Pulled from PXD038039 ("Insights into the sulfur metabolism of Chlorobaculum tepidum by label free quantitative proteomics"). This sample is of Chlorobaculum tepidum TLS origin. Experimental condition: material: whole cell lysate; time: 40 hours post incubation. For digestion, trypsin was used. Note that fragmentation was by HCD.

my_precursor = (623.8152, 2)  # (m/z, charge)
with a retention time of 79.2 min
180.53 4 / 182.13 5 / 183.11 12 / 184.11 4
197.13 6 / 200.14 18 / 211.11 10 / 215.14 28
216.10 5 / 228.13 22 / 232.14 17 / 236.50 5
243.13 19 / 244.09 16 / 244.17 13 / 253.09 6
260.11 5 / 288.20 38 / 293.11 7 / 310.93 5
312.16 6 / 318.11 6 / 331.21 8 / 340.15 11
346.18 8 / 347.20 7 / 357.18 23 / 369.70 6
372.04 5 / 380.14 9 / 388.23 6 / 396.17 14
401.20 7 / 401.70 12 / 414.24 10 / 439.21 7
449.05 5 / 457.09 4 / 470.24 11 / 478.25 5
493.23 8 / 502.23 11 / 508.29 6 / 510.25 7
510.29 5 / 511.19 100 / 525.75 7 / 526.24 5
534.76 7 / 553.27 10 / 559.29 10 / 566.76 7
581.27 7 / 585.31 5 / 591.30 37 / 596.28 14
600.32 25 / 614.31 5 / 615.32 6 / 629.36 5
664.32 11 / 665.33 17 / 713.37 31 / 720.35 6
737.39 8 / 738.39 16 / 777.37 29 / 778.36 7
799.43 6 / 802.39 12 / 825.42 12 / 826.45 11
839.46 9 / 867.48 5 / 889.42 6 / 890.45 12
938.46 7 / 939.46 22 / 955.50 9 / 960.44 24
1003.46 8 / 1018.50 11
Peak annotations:
232.14 y2 +GR
331.21 y3 +V
388.23 y4 +G
720.35 y7 +AM[Oxidation]N
777.37 y8 +G
890.45 y9 +L
510.25 y10++ +E
228.13 b2 +LN
357.18 b3 +E
585.31 y6-CH4SO
713.37 y8-CH4SO
826.45 y9-CH4SO
955.50 y10-CH4SO
211.11 b2-NH3
340.15 b3-NH3
200.14 a2
ID: LNELGAM[Oxidation]NGVGR
Confidence in the match: 0.99
Alternative assignments: n/a
Modifications: oxidation on M7
Calculated mass: 1245.6136 Da
Share of listed intensity explained: 23%
Bond coverage: 7 of 11
Taxon: Chlorobaculum tepidum
Precursor neutral mass: 1245.616 Da